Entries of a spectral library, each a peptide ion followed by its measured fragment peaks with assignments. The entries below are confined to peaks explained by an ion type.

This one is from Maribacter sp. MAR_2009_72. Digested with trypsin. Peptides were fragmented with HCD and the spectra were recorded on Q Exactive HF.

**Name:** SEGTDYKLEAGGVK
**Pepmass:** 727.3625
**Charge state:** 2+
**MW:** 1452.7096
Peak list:
129.102 (9101) (y1-H2O)
130.086 (4867) (y1-NH3)
136.075 (10000) (imm(Y))
147.113 (6133) (y1)
189.086 (6220) (a2)
201.088 (1424) (int(EA))
217.082 (6093) (b2)
256.093 (1617) (b3-H2O)
274.103 (3629) (b3)
360.223 (1638) (y4)
431.261 (3046) (y5)
482.776 (2909) (y9(2+))
490.178 (1883) (b5)
540.288 (2623) (y10(2+))
560.302 (3594) (y6)
590.812 (1461) (y11(2+))
610.318 (2128) (y12-H2O(2+))
619.327 (6307) (y12(2+))
673.387 (6249) (y7)
683.845 (1720) (y13(2+))
718.356 (4783) (precursor-H2O(2+))
801.482 (7090) (y8)
964.540 (5348) (y9)
1079.565 (4252) (y10)
1237.640 (5142) (y12)
$$$$
Match confidence: very strong